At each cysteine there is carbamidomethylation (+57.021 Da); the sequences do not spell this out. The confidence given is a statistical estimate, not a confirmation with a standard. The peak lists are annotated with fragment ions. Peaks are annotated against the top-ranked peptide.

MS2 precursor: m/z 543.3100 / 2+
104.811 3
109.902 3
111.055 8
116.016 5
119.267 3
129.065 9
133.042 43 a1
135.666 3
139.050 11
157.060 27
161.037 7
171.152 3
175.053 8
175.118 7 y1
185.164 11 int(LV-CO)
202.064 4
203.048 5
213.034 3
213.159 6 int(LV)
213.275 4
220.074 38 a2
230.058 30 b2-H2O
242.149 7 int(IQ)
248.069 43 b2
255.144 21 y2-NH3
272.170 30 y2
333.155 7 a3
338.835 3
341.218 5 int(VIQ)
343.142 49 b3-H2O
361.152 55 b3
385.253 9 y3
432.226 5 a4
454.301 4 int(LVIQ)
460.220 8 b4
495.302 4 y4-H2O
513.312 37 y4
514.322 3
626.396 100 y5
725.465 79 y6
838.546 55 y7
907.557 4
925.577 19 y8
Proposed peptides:
1. CSLVIQIPR | 99%
Calculated mass: 1084.6063 Da | Intensity explained: 85% | Cleavages seen: 8 of 8 | Protein: Stabilin-2 (STAB2, Q8WWQ8) | Residues: 1941-1949 | Measured neutral mass: 1084.605 Da | Residues the ladder does not order: none

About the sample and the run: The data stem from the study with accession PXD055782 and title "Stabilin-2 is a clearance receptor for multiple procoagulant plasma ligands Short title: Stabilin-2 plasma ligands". This one is from Homo sapiens. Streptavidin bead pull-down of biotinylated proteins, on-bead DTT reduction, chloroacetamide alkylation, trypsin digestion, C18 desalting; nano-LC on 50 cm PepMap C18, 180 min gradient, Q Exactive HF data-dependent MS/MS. Proteolysis: trypsin. The fragments were produced by HCD.